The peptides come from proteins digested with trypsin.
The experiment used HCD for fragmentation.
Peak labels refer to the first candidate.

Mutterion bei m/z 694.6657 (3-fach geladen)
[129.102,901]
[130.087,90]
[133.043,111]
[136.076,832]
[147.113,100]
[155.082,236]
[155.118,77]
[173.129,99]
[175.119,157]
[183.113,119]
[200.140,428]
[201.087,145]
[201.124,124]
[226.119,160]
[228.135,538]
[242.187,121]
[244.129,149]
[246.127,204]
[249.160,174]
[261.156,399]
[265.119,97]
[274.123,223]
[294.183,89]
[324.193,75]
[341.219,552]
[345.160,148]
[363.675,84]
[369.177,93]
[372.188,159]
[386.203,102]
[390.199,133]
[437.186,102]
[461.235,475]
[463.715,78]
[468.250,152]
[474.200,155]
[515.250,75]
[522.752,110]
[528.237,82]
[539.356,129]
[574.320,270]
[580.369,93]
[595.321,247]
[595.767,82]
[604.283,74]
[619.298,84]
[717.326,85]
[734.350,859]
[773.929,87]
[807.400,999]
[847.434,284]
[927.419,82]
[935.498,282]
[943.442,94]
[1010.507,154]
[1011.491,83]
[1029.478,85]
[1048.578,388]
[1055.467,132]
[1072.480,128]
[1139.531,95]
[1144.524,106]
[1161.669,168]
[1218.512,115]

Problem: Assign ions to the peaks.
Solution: {"y1 +K": 147.113, "y2 +N": 261.156, "y3 +E": 390.199, "y4 +A": 461.235, "y5 +I": 574.320, "y6 +C(+57.02)": 734.350, "y7 +I": 847.434, "y8 +Y": 1010.507, "y9 +E": 1139.531, "b3 +(+43.01)-KVD": 386.203, "b6^2 +KND": 372.188, "b8 +EA": 943.442, "b9 +E": 1072.480, "y1-H2O": 129.102, "y1-NH3": 130.087, "y2-NH3": 244.129, "y6-NH3": 717.326, "b3-NH3": 369.177, "b6-NH3^2": 363.675, "b8-NH3^2": 463.715, "b9-NH3": 1055.467, "b9-NH3^2": 528.237, "int. C(+57.02)IA": 345.160, "int. YIC(+57.02)": 437.186, "int. C(+57.02)IAE": 474.200, "imm. C(cam)": 133.043, "imm. Y": 136.076}

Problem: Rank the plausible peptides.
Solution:
1. (+43.01)-KVDKNDEAEYIC(+57.02)IAENK	secure
Further peaks fit a co-eluting peptide: NLILKPDGSLYR [z=2] - y1 175.119, b2 228.135, b3 341.219, y5 595.321, y7 807.400, y8 935.498, y9 1048.578, y10 1161.669